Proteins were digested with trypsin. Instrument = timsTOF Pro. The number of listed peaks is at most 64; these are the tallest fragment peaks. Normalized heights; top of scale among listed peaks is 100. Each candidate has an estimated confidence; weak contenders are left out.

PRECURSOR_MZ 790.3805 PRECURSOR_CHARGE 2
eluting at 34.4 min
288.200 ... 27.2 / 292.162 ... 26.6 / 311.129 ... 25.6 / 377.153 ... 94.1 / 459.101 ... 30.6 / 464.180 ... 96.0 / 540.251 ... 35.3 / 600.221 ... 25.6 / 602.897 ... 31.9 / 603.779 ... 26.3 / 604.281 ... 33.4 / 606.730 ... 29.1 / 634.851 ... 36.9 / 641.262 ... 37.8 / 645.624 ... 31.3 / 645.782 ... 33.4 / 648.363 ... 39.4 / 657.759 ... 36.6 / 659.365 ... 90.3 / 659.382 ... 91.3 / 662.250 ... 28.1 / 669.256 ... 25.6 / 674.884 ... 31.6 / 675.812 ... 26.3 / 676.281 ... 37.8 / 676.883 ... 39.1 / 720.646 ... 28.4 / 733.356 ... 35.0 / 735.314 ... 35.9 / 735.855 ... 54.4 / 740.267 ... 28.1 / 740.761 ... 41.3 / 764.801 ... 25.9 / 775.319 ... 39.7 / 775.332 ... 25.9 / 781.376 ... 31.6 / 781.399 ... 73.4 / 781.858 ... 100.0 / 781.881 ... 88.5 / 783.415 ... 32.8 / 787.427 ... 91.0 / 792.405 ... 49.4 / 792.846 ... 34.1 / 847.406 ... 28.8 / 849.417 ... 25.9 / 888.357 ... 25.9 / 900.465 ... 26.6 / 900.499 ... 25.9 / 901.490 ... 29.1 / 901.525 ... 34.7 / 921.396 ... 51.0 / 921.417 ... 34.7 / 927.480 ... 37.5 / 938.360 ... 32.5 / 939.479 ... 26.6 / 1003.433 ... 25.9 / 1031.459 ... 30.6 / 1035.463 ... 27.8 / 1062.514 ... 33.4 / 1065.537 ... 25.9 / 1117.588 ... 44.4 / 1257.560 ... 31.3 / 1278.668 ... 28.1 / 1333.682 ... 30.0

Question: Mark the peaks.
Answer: y2 +LR 288.200, y5 +LEE 659.365, y6 +Q 787.427, y7 +L 900.499, b3 +[-17.0265]-QHQ 377.153, b4 +S 464.180, b8 921.396, b6-H2O 662.250, b7-H2O 775.332, prec-H2O^2 781.376

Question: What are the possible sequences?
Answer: [-17.0265]-QHQSDTLQLEELR
Confidence: 0.99

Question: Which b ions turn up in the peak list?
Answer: b3, b4 and b8.

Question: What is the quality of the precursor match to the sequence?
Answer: The m/z should be 790.3892 in theory, so the error is -11.0 ppm.

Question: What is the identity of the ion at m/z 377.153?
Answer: Peak at m/z 377.153, assigned b3: the first 3 residues (QHQ), charge 1+.